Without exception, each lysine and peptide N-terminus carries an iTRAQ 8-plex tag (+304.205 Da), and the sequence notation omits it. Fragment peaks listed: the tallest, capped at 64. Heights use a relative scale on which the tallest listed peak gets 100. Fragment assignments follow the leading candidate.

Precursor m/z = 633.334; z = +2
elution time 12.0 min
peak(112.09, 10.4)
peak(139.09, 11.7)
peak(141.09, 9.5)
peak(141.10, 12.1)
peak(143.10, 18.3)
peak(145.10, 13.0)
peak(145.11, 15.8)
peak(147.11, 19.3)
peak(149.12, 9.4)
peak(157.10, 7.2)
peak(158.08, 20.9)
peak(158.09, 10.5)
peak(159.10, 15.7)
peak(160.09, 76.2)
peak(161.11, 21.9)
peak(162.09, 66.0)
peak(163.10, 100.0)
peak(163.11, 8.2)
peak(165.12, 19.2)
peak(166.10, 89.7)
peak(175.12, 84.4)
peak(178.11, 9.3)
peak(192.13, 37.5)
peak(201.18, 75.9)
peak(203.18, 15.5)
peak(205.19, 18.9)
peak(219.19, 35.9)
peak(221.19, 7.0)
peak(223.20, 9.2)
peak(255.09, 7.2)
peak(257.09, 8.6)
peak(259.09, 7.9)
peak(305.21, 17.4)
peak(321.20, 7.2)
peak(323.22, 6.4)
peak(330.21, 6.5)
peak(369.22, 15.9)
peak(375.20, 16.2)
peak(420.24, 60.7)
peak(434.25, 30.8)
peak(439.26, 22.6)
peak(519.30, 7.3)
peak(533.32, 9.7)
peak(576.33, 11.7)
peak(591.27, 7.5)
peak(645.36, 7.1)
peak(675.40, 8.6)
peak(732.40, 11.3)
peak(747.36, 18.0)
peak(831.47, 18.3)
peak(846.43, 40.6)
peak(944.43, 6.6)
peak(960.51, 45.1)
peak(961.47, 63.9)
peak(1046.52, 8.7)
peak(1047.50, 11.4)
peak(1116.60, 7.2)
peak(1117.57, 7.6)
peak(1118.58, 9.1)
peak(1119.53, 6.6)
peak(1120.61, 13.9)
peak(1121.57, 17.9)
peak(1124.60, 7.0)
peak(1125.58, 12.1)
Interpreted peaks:
y1	175.12
b1	420.24
y8	846.43
y7	747.36
whole tag	305.21
y3	375.20
b3	576.33
y1-NH3	158.09
immonium R-NH3	112.09
b4	675.40
y5	591.27
b2	519.30
Top hit: DVGVSEAER
Chance of being right: 99%
PTMs: only the fixed ones | Formula: C45[13C]7H88N15[15N]O20 | Theoretical neutral mass: 1264.6566 Da | Explained intensity: 21%

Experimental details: Taxon: Acanthochromis polyacanthus. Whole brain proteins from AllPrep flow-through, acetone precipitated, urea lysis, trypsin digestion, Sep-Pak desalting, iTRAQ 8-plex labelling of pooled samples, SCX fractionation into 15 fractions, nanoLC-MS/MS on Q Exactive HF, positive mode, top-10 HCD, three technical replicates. The sample: material: whole brain; time: juvenile, 5 weeks old; extract: protein, tryptic peptides, SCX fractionated; mixed channels: control and elevated CO2 (short-term, long-term, inter-generational) for sensitive and tolerant parental phenotypes. Digested with trypsin. Mass spectrometer: Q Exactive HF.